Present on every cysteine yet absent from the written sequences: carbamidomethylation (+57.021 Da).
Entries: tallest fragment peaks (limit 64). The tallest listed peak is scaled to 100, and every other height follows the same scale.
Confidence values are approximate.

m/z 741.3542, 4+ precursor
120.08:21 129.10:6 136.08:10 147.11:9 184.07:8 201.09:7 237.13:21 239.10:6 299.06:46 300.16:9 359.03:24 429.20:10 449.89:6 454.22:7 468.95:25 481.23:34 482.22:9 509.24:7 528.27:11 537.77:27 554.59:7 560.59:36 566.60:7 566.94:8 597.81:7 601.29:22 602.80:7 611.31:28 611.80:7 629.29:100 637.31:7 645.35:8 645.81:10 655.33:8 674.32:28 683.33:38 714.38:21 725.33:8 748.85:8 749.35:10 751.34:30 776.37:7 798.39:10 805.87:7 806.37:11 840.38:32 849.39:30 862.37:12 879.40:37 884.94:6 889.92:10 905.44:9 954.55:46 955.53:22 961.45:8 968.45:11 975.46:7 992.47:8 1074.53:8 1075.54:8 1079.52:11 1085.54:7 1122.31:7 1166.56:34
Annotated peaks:
120.08 F immonium
129.10 y1-H2O+
147.11 y1+
237.13 b2+
481.23 b10++
509.24 y4+
528.27 b5-H2O+
537.77 b11++
566.60 b17+++
611.31 b12++
637.31 y5+
645.35 b6+
645.81 b13-H2O++
674.32 b14-H2O++
683.33 b14++
725.33 y13-NH3++
748.85 b15++
749.35 b15++ 13C
751.34 y6+
805.87 b16++
806.37 b16++ 13C
840.38 b17-H2O++
849.39 b17++
862.37 y7-NH3+
879.40 y7+
889.92 b18-H2O++
961.45 b10+
975.46 y8-NH3+
992.47 y8+
1074.53 b11+
1075.54 b11+ 13C
1079.52 y9+
1166.56 y10+
ID: VHTAHVGSGDLFSGMNSVSSIQNQM[+15.9949]QSK (0.99)
Chemical formula: C122H196N38O44S2
Monoisotopic mass: 2961.3709 Da
Matched intensity: 51%
Cleavages seen: 17 of 27
Precursor neutral mass: 2961.388 Da

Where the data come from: Species of origin: Homo sapiens. How were the ions fragmented? By HCD.